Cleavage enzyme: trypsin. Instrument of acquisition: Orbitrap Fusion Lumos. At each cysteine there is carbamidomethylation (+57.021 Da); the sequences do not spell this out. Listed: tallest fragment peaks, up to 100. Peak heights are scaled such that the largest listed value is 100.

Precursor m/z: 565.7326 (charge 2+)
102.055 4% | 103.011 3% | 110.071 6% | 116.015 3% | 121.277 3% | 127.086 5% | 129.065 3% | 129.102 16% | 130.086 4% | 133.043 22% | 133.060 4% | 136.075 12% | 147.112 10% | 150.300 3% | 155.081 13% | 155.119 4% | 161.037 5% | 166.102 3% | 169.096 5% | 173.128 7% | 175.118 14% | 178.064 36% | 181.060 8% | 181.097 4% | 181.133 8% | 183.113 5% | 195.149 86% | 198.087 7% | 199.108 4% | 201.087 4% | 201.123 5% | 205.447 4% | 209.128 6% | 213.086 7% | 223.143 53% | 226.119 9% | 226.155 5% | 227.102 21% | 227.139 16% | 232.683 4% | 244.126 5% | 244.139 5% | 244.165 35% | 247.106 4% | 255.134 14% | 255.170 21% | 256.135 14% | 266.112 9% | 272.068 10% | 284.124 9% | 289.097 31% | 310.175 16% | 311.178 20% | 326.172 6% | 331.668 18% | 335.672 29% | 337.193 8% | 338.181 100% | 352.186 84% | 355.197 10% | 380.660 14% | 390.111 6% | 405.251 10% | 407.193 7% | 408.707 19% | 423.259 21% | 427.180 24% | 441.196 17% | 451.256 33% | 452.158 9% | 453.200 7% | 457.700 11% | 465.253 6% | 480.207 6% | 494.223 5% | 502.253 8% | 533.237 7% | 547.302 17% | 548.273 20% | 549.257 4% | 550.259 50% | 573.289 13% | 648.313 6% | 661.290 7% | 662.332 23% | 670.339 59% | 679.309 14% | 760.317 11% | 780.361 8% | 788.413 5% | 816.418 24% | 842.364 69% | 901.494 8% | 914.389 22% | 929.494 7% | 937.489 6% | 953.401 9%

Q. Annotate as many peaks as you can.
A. 175.118 = y1, 338.181 = y2, 550.259 = y4, 679.309 = y5, 842.364 = y6, 289.097 = b2, 452.158 = b3, 533.237 = y4-NH3, 661.290 = y5-H2O, 953.401 = y7-NH3, 272.068 = b2-NH3, 133.043 = a1, 102.055 = E immonium, 136.075 = Y immonium

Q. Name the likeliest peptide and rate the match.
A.
- CQYEPDYR (prob. 0.99)

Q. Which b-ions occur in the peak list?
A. b2 and b3.